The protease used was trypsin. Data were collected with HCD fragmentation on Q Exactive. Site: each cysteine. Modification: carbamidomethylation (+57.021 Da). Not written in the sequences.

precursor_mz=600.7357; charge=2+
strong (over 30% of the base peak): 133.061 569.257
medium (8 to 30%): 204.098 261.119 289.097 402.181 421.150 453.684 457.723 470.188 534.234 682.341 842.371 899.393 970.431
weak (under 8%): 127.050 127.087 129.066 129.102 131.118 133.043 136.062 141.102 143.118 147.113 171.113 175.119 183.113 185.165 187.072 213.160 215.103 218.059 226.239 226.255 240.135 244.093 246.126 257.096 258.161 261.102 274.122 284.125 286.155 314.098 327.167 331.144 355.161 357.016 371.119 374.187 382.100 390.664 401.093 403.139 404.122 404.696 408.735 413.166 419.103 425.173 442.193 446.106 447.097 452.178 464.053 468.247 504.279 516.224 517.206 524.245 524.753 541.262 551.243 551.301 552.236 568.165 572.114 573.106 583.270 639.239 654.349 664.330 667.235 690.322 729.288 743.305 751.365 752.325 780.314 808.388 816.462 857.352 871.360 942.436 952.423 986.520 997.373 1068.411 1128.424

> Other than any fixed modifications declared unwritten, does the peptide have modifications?
Yes. What should be reported: phosphorylation on S3.

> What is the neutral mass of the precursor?
The expression (m/z − 1.00728) × 2 evaluates to 1199.457 Da.

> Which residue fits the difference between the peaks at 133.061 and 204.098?
Gap 71.037: alanine (A), residue mass 71.037.

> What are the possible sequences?
VDS[+79.9663]EGVLCGAN
Probability: 99%
Other contenders: none

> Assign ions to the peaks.
133.061 y1, 569.257 b6-H3PO4, 421.150 y4, 534.234 y5, 682.341 b7-H3PO4, 470.188 b5-H3PO4, 289.097 internal CGA, 970.431 b10-H3PO4, 261.119 y3, 204.098 y2, 899.393 b9-H3PO4, 842.371 b8-H3PO4, 402.181 internal LCGA, 274.122 internal LC, 639.239 a6, 404.122 y4-NH3, 133.043 Imm-C(cam), 218.059 internal CG, 187.072 y2-NH3, 331.144 internal LCG, 413.166 b4-H3PO4, 244.093 y3-NH3, 568.165 b5, 997.373 b9, 667.235 b6, 129.066 internal GA, 517.206 y5-NH3, 185.165 internal VL-CO, 403.139 y4-H2O, 780.314 b7, 215.103 b2, 284.125 b3-H3PO4, 213.160 internal VL, 752.325 a7, 1068.411 b10, 246.126 internal LC-CO, 382.100 b3, 690.322 y7